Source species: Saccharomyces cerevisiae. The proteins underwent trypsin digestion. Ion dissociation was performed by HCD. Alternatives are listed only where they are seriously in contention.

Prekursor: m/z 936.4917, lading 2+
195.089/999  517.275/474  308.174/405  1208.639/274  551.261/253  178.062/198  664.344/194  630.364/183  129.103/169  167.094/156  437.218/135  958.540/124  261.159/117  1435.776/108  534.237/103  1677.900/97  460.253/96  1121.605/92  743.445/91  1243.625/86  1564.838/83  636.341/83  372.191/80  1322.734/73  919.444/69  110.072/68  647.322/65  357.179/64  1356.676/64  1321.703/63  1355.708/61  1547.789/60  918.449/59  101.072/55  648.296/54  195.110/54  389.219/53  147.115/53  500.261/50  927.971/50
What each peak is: 101.072 immonium Q, 110.072 immonium H, 129.103 y1-18, 147.115 y1, 167.094 a2, 195.089 b2, 261.159 y2, 308.174 b3, 357.179 int(LEN), 372.191 y3-17, 389.219 y3, 437.218 b4, 460.253 y4, 500.261 y5-17, 517.275 y5, 534.237 b5-17, 551.261 b5, 630.364 y6, 647.322 b6-17, 664.344 b6, 743.445 y7, 927.971 precursor-17(2+), 958.540 y9, 1121.605 y10, 1208.639 y11, 1321.703 y12, 1355.708 b12, 1435.776 y13, 1547.789 y14-17, 1564.838 y14, 1677.900 y15
Best hit: GHLENISYNTLIGAQNK
Confidence in the match: 0.99
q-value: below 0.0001
Protein: Homocitrate dehydratase, mitochondrial (ACO2, P39533)
Protein's organism: Saccharomyces cerevisiae
Measured neutral mass: 1870.969 Da